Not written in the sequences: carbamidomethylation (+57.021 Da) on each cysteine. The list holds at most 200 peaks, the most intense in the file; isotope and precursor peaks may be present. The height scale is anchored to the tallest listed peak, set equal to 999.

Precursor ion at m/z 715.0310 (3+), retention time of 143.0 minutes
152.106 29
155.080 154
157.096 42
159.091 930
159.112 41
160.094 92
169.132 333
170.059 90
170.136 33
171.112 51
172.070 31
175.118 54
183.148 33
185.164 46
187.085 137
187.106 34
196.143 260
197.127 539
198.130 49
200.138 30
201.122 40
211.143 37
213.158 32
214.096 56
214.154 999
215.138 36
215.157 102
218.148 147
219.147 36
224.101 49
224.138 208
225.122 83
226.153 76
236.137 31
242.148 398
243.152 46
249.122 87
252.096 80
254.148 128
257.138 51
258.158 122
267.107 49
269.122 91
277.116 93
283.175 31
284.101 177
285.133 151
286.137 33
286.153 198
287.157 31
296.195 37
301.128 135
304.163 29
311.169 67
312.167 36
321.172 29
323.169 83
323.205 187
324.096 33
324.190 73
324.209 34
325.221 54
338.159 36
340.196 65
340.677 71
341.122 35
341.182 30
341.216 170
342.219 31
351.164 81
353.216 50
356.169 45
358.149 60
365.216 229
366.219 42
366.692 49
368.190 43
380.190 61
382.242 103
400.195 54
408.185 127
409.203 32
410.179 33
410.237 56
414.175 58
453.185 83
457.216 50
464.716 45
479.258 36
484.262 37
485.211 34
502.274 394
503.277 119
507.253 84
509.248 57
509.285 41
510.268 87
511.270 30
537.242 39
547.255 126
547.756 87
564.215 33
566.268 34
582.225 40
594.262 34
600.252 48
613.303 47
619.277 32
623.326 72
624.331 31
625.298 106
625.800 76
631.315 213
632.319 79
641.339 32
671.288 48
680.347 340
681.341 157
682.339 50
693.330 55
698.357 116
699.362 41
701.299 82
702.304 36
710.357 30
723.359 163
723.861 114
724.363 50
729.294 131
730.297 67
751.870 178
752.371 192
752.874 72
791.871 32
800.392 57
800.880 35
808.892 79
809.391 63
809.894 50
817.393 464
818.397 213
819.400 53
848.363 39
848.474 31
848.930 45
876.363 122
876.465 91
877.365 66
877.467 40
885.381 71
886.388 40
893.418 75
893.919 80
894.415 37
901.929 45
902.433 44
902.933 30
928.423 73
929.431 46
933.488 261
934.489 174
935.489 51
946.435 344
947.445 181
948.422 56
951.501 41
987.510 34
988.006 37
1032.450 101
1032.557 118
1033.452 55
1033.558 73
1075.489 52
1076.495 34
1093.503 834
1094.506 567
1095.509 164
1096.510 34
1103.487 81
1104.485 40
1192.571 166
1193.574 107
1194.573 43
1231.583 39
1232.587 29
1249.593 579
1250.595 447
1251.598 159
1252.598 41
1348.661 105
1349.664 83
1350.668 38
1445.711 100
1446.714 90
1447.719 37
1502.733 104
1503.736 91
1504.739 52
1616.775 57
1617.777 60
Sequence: QIVWNGPVGVFEWEHFAK 0.99
Error: +1.2 ppm
Share of listed intensity explained: 80%
Organism: Sparus aurata
Order taken from the database: Q1-I2, A17-K18
Ions assigned:
155.080,internal GP
157.096,internal VG
159.091,immonium W
160.094,immonium W isotope
169.132,internal PV-CO
170.136,internal PV-CO isotope
172.070,internal NG
185.164,internal IV-CO
197.127,internal PV
198.130,internal PV isotope
200.138,y2-H2O
201.122,y2-NH3
213.158,internal IV
214.154,a2
215.157,a2 isotope
218.148,y2
224.138,b2-H2O
225.122,b2-NH3
242.148,b2
243.152,b2 isotope
249.122,internal FE-CO
254.148,internal GPV
257.138,internal HF-CO
258.158,internal VW-CO
267.107,internal EH
269.122,internal NGP
277.116,internal FE
285.133,internal HF
286.137,internal HF isotope
286.153,internal VW
287.157,internal VW isotope
301.128,internal WN
304.163,internal GVF
311.169,internal GPVG
323.205,b3-H2O
324.190,b3-NH3
324.209,b3-H2O isotope
341.216,b3
342.219,b3 isotope
353.216,internal PVGV
356.169,internal HFA
358.149,internal WNG
365.216,y3
366.219,y3 isotope
368.190,internal NGPV
400.195,y6-H2O++
409.203,y6++
414.175,internal EHF
453.185,internal WEH
457.216,internal VWNG
464.716,y7-H2O++
484.262,y4-H2O
485.211,internal EHFA
502.274,y4
503.277,y4 isotope
509.285,b4-H2O
510.268,b4-NH3
511.270,b4-NH3 isotope
547.255,y8++
547.756,y8++ isotope
582.225,internal EWEH
600.252,internal WEHF
613.303,y5-H2O
623.326,b5-H2O
624.331,b5-H2O isotope
625.298,y10++
625.800,y10++ isotope
631.315,y5
632.319,y5 isotope
641.339,b5
680.347,b6-H2O
698.357,b6
699.362,b6 isotope
723.359,y12++
723.861,y12++ isotope
724.363,y12++ 2nd isotope
751.870,y13++
752.371,y13++ isotope
752.874,y13++ 2nd isotope
808.892,y14++
809.391,y14++ isotope
809.894,y14++ 2nd isotope
817.393,y6
818.397,y6 isotope
819.400,y6 2nd isotope
876.465,b8-H2O
877.467,b8-H2O isotope
893.418,y15-NH3++
893.919,y15-NH3++ isotope
894.415,y15-NH3++ 2nd isotope
901.929,y15++
902.433,y15++ isotope
902.933,y15++ 2nd isotope
928.423,y7-H2O
929.431,y7-H2O isotope
933.488,b9-H2O
934.489,b9-H2O isotope
935.489,b9-H2O 2nd isotope
946.435,y7
947.445,y7 isotope
951.501,b9
1032.557,b10-H2O
1033.558,b10-H2O isotope
1075.489,y8-H2O
1076.495,y8-H2O isotope
1093.503,y8
1094.506,y8 isotope
1095.509,y8 2nd isotope
1096.510,y8 3rd isotope
1192.571,y9
1193.574,y9 isotope
1194.573,y9 2nd isotope
1231.583,y10-H2O
1232.587,y10-H2O isotope
1249.593,y10
1250.595,y10 isotope
1251.598,y10 2nd isotope
1252.598,y10 3rd isotope
1348.661,y11
1349.664,y11 isotope
1350.668,y11 2nd isotope
1445.711,y12
1446.714,y12 isotope
1447.719,y12 2nd isotope
1502.733,y13
1503.736,y13 isotope
1504.739,y13 2nd isotope
1616.775,y14
1617.777,y14 isotope

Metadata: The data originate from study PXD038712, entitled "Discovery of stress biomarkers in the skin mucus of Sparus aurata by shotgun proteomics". The sample was obtained from Sparus aurata. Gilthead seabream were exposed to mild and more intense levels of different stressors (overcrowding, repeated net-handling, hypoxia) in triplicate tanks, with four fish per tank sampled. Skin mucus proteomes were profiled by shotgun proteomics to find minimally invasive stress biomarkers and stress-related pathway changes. Sample details: material: skin mucus; treatment: hypoxia. The proteins were cleaved with trypsin. Recorded on Q Exactive.